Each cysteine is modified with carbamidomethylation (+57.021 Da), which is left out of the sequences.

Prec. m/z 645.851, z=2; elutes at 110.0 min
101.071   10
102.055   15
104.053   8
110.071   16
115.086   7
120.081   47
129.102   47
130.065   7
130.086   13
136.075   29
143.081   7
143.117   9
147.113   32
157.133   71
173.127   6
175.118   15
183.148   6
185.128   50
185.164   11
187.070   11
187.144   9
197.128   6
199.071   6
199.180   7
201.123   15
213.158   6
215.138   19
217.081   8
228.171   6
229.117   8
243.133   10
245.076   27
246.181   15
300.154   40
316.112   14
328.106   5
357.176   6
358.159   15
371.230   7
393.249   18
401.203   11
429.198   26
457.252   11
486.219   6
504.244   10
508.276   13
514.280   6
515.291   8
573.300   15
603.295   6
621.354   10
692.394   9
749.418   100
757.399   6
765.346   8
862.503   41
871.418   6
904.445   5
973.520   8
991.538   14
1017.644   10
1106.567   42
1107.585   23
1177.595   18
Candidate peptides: {"LADELGALDFVK": "99%"}
Mods: none; Formula: C59H95N13O19; Share of listed intensity explained: 72%; Bonds covered: 11 of 11; Measured neutral mass: 1289.687 Da; Order not fixed by the main ion series: none
Assignments:
101.071   10 ?
102.055   15 imm(E)
104.053   8 ?
110.071   16 ?
115.086   7 ?
120.081   47 imm(F)
129.102   47 y1-18
130.065   7 ?
130.086   13 y1-17
136.075   29 ?
143.081   7 ?
143.117   9 ?
147.113   32 y1
157.133   71 a2
173.127   6 ?
175.118   15 ?
183.148   6 ?
185.128   50 b2
185.164   11 ?
187.070   11 int(AD)
187.144   9 ?
197.128   6 ?
199.071   6 ?
199.180   7 ?
201.123   15 int(LD-28)
213.158   6 ?
215.138   19 int(EL-28)
217.081   8 int(DE-28)
228.171   6 y2-18
229.117   8 int(LD)
243.133   10 int(EL)
245.076   27 int(DE)
246.181   15 y2
300.154   40 b3
316.112   14 int(ADE)
328.106   5 ?
357.176   6 int(GALD)
358.159   15 int(DEL)
371.230   7 ?
393.249   18 y3
401.203   11 a4
429.198   26 b4
457.252   11 ?
486.219   6 ?
504.244   10 ?
508.276   13 y4
514.280   6 ?
515.291   8 ?
573.300   15 ?
603.295   6 ?
621.354   10 y5
692.394   9 y6
749.418   100 y7
757.399   6 ?
765.346   8 ?
862.503   41 y8
871.418   6 ?
904.445   5 ?
973.520   8 y9-18
991.538   14 y9
1017.644   10 ?
1106.567   42 y10
1107.585   23 ?
1177.595   18 y11

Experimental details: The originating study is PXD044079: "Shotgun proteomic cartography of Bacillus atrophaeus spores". Taxon: Bacillus atrophaeus ATCC 9372. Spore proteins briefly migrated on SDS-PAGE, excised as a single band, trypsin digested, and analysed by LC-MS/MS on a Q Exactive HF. Conditions of this sample: strain: ATCC 9372; material: spores; extract: SDS-PAGE single band, trypsin digest. Peptides were generated by digestion with trypsin. Acquisition instrument: Q Exactive HF.